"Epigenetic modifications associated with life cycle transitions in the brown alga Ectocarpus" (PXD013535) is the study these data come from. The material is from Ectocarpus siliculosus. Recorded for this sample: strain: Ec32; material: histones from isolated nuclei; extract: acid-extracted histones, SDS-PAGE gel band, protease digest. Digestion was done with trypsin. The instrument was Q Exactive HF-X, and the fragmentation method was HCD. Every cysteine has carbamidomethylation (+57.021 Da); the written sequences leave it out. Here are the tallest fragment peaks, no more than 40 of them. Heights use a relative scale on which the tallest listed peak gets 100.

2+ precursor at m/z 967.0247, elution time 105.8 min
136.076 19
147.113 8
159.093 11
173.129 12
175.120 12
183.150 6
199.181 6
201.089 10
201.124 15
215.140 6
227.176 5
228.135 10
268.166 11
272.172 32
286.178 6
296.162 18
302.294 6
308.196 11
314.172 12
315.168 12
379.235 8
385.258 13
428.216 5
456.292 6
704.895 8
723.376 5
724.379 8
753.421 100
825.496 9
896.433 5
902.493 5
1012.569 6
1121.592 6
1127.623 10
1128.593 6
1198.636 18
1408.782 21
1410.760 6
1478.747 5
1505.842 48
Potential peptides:
1. (+42.01)-ASLNPPIADDLSQLALPR, probability 99%
PTMs: acetylation on the N-terminus
Molecular formula: C85H141N23O28
Monoisotopic mass: 1932.0316 Da
Backbone bonds with an ion: 11 of 17
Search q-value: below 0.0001
Observed mass: 1932.035 Da
Order not fixed by the main ion series: A1-S2, P6-I7, D10-L14
What each peak is: 173.129: int. SL-CO; 175.120: y_1; 201.089: b_2; 201.124: int. SL; 228.135: int. LN; 272.172: y_2; 286.178: a_3; 296.162: b_3-H2O; 308.196: int. PPI; 314.172: b_3; 315.168: int. SLN; 379.235: int. PPIA; 385.258: y_3; 428.216: b_4; 456.292: y_4; 704.895: y_13^2; 753.421: y_14^2; 1012.569: y_9; 1127.623: y_10; 1198.636: y_11; 1408.782: y_13; 1505.842: y_14